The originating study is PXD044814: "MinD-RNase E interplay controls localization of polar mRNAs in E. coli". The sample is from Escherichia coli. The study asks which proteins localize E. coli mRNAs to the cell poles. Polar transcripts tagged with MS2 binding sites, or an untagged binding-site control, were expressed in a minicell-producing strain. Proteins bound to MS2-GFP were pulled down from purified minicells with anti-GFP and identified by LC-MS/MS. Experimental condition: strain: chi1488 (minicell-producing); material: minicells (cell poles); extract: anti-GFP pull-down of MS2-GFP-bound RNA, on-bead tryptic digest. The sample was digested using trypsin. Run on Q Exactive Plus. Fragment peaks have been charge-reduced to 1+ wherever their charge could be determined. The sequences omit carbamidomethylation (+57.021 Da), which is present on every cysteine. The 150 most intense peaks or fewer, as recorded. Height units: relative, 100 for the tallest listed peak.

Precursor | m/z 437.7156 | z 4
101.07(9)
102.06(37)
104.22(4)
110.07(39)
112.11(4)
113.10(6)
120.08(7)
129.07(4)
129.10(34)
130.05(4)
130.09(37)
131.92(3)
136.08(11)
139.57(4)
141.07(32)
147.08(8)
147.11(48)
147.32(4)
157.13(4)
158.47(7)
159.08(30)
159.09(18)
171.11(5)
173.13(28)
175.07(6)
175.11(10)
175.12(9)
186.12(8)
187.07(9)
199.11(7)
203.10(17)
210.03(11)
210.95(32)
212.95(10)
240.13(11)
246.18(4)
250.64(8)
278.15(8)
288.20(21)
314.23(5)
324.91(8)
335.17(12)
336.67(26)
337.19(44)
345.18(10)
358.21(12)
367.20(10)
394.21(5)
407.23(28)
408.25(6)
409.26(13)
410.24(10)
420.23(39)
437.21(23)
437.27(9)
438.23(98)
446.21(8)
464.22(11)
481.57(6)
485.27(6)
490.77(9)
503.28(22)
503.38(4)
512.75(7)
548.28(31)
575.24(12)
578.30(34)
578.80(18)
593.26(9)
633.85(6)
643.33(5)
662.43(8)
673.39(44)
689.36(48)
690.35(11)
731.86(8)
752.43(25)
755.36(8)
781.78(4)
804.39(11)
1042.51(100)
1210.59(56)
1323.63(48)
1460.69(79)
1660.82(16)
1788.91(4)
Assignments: y_1 (147.11); y_2 (278.15); y_3 (335.17); y_4 (464.22); y_5 (593.26); y_12 (1323.63); y_13 (1460.69); y_15 (1660.82); b_2 (175.07); b_10 (1042.51); b_11++ (578.30); y_1-H2O (129.10); y_1-NH3 (130.09); y_4-H2O (446.21); y_5-H2O (575.24); b_10-H2O++ (512.75); a_2 (147.08); E immonium (102.06); H immonium (110.07); Y immonium (136.08)
Putative IDs:
  SSIHSYRGPGLEEGMK (99%)
Precursor mass error: -1.5 ppm
Matched intensity: 36%
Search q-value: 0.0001
Taxon: Escherichia coli
Precursor neutral mass: 1746.833 Da
Residues the ladder does not order: S5-G10